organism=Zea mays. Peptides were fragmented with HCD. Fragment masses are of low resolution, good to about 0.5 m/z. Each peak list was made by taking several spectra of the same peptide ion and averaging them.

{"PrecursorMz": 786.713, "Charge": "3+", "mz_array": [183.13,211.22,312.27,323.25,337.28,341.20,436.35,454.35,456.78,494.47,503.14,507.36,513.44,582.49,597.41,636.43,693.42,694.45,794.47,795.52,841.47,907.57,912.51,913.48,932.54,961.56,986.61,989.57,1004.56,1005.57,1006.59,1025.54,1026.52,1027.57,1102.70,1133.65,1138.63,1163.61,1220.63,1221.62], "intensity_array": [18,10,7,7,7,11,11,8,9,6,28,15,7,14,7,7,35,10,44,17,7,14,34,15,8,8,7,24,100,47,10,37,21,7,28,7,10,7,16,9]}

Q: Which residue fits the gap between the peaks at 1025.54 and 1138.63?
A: The gap comes to 113.09. The residue that fits is leucine or isoleucine (L/I), residue mass 113.08.

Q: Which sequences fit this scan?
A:
#1 AQHLM(ox)EDALLSEPLTGEASSSR (99%)

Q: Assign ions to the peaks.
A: [(436.35, "y4"), (507.36, "y5"), (636.43, "y6"), (693.42, "y7"), (794.47, "y8"), (907.57, "y9"), (454.35, "y9 2+"), (1004.56, "y10"), (503.14, "y10 2+"), (1133.65, "y11"), (1220.63, "y12"), (337.28, "b3"), (597.41, "b5"), (841.47, "b7"), (912.51, "b8"), (456.78, "b8 2+"), (1025.54, "b9"), (513.44, "b9 2+"), (1138.63, "b10"), (986.61, "y10-H2O"), (183.13, "b2-NH3"), (694.45, "y7 isotope"), (795.52, "y8 isotope"), (913.48, "b8 isotope"), (1026.52, "b9 isotope"), (1221.62, "y12 isotope")]